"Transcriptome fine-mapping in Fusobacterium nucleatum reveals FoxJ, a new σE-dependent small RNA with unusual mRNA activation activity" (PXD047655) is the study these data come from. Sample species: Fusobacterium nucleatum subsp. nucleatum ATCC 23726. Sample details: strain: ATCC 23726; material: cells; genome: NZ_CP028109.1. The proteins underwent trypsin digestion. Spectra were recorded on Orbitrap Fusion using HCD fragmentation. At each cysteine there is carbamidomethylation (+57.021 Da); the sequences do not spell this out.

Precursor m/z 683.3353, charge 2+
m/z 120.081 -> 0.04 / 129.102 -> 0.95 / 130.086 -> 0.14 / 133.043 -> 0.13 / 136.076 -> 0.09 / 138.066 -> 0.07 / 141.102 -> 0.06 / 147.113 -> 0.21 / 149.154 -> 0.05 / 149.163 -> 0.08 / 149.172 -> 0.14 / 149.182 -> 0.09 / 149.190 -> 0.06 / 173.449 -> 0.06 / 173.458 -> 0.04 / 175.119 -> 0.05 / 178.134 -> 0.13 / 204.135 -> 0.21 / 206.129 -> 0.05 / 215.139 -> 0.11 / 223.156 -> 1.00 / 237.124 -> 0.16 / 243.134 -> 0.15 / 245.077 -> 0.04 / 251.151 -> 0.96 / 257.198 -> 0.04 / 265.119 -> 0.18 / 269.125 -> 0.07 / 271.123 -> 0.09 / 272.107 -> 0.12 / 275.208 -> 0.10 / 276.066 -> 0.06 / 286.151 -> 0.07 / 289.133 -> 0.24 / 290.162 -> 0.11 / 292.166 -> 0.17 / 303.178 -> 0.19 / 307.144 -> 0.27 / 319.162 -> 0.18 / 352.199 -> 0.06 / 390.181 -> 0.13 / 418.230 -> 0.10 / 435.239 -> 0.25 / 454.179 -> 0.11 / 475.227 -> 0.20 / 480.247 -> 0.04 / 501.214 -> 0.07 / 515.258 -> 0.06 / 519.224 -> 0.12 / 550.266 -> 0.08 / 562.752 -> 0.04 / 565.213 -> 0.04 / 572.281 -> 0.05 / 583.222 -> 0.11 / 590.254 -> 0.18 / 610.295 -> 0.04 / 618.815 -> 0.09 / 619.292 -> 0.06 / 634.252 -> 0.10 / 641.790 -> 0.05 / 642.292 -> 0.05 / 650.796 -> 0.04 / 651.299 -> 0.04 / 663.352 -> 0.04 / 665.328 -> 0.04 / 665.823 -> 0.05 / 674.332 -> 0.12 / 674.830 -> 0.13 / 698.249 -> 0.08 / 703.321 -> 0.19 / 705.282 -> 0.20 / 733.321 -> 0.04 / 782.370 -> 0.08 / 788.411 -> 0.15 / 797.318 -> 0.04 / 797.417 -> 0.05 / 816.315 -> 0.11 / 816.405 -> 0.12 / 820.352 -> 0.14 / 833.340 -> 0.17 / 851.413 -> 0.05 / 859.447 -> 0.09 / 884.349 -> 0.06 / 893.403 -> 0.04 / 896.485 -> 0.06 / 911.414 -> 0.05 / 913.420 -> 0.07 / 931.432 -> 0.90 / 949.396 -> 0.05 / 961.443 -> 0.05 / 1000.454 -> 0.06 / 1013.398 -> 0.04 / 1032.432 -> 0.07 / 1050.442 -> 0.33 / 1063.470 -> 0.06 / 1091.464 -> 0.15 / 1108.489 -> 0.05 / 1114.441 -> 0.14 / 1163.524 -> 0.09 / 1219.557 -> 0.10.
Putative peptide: ERTGAGMLDCKK (prob. 0.99)
Chemical formula: C54H96N18O19S2 | Mass error: +1.5 ppm | Share of listed intensity explained: 33% | Bonds covered: 9 of 11 | Source protein: Elongation factor Ts (tsf, Q8R600) | Position in protein: 14-25 | Order taken from the database: T3-A5
Interpreted peaks:
y1-H2O 129.102
y1-NH3 130.086
immonium C(cam) 133.043
y1 147.113
y2-H2O 257.198
b2-NH3 269.125
y2 275.208
b2 286.151
y3 435.239
b5 515.258
y4 550.266
b6 572.281
y11-NH3++ 610.295
y11++ 618.815
y5 663.352
p-H2O++ 674.332
p-H2O++ iso1 674.830
b7 703.321
a8 788.411
b8 816.405
y7 851.413
b9-H2O 913.420
b9 931.432
a10 1063.470
b10 1091.464
b11 1219.557
Likely interfering peptide: HLTESVDEM[Oxidation]CK (2+), giving b2 251.151, y2 307.144, b3 352.199, y3 454.179, y4 583.222, y5 698.249, b7 782.370, y6 797.318, y7 884.349, b8 911.414, y8 1013.398, y9 1114.441